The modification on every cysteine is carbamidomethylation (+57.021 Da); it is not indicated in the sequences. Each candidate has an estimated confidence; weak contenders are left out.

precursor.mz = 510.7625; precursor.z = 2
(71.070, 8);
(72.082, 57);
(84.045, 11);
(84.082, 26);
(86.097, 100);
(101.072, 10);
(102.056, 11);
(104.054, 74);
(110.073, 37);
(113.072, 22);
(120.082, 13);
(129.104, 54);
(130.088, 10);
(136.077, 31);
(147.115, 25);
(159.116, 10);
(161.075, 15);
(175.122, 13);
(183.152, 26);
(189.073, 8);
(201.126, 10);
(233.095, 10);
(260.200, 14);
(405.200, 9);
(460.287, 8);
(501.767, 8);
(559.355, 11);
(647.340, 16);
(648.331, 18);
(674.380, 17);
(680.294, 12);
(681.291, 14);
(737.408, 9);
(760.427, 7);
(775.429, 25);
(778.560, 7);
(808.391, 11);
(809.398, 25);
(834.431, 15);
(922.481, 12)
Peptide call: GGMTDVAEIK, probability 99%
Intensity explained: 57%; Backbone bonds with an ion: 6 of 9; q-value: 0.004; From protein: Lon protease homolog, mitochondrial (LONP1, P36776); Location: 550-559; Taxon: Homo sapiens; Measured neutral mass: 1019.510 Da; Cleavage: one end was not made by the enzyme
Peak identities:
147.115 y1
260.200 y2
460.287 y4
559.355 y5
674.380 y6
775.429 y7
129.104 y1-H2O
130.088 y1-NH3
161.075 int GM-CO
189.073 int GM
72.082 Imm-V
84.045 Imm-E-H2O
84.082 Imm-K-NH3
86.097 Imm-L/I
102.056 Imm-E
104.054 Imm-M

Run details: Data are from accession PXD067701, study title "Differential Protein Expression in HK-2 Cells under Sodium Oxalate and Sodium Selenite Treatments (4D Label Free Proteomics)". The sample comes from Homo sapiens. The sample: strain: HK-2; material: cells. The peptides come from proteins digested with trypsin. Acquisition: HCD on Q Exactive.